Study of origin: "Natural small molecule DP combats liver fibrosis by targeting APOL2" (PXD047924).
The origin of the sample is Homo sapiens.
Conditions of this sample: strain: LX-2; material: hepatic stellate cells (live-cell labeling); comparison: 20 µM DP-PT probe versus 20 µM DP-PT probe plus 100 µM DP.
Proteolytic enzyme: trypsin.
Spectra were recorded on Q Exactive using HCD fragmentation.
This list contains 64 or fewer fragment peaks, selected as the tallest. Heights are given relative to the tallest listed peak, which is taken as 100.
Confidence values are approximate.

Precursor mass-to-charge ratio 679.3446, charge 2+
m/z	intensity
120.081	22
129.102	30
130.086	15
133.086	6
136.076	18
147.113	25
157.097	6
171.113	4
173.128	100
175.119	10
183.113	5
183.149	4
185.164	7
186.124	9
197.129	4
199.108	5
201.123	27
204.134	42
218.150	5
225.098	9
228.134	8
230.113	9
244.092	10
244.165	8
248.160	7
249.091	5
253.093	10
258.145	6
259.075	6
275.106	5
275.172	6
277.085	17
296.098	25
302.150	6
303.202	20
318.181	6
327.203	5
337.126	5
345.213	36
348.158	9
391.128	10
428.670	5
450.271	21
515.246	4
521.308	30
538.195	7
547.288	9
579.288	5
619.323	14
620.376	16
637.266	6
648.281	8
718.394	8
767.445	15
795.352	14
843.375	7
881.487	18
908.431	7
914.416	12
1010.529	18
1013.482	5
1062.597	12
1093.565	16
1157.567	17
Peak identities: 147.113 [y(1)] | 248.160 [y(2)] | 345.213 [y(3)] | 1062.597 [y(10)] | 296.098 [b(2)] | 843.375 [b(7)] | 914.416 [b(8)] | 1013.482 [b(9)] | 129.102 [y(1)-H2O] | 130.086 [y(1)-NH3] | 327.203 [y(3)-H2O] | 302.150 [internal PFG] | 318.181 [internal FVA] | 619.323 [internal PFGFVA] | 120.081 [imm(F)]
Best candidate: [Carbamyl]-DHPFGFVAVPTK (70%) or another sequence or form (30%)